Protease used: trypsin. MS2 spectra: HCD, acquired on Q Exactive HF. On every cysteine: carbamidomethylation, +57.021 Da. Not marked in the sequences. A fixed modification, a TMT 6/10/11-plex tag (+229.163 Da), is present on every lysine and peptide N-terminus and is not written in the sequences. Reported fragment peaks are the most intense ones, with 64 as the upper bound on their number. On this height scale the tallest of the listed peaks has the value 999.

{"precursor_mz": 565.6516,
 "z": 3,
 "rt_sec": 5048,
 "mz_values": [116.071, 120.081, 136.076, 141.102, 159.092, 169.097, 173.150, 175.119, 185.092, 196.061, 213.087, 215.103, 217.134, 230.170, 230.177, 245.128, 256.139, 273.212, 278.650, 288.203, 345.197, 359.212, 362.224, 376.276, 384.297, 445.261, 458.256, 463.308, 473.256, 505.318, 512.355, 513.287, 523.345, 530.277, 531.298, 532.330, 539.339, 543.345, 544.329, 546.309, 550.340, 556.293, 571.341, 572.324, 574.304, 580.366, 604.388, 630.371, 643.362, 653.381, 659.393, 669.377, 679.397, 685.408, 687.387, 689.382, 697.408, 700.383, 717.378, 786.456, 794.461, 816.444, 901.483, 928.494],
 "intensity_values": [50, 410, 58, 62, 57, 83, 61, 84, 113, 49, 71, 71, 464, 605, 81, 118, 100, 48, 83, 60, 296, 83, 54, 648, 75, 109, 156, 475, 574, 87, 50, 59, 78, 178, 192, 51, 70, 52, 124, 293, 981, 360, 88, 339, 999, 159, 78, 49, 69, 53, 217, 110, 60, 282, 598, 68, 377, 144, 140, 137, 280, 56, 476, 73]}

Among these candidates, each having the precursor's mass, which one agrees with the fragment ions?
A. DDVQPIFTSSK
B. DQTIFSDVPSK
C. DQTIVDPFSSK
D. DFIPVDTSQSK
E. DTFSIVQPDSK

C, that is, DQTIVDPFSSK. b and y ions matched in the spectrum: 4 for A, 6 for B, 11 for C, 3 for D and 3 for E.

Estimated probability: 0.99
Annotation:
376.276: y(1)
463.308: y(2)
550.340: y(3)
697.408: y(4)
794.461: y(5)
345.197: b(1)
473.256: b(2)
574.304: b(3)
687.387: b(4)
786.456: b(5)
901.483: b(6)
532.330: y(3)-H2O
679.397: y(4)-H2O
556.293: b(3)-H2O
669.377: b(4)-H2O
445.261: a(2)
546.309: a(3)
659.393: a(4)
185.092: int. DP-CO
213.087: int. DP
215.103: int. VD
217.134: int. PF-CO
245.128: int. PF
120.081: imm. F
230.170: whole tag